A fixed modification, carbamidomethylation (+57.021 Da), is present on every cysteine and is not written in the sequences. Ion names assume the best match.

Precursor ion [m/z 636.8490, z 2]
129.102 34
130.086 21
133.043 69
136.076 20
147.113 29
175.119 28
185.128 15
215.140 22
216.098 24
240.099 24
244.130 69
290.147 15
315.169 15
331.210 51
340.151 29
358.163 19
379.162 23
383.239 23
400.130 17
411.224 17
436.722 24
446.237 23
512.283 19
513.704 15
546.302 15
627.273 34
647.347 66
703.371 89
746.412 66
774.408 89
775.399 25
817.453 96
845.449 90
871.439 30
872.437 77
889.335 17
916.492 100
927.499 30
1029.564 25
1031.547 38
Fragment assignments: 175.119 is y1, 244.130 is b3, 331.210 is y3, 446.237 is y4, 703.371 is y7, 774.408 is y8, 845.449 is y9, 916.492 is y10, 1029.564 is y11
Proposed peptide: SGVLAAAGTVN(deam)GVR 0.99
Calculated mass: 1271.6834 Da | Bonds covered: 8 of 13 | Precursor neutral mass: 1271.683 Da

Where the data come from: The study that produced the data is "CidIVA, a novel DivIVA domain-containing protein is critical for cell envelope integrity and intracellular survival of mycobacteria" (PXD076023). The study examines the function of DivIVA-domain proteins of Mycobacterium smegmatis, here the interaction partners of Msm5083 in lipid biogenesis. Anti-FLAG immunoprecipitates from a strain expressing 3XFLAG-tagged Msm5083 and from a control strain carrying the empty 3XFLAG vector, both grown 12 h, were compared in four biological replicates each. Conditions of this sample: organism: Mycobacterium smegmatis; material: cell lysate immunoprecipitate; treatment: anti-FLAG pull-down; time: 12 h growth. Cleaved with trypsin. Mass spectrometer orbitrap, fragmentation HCD.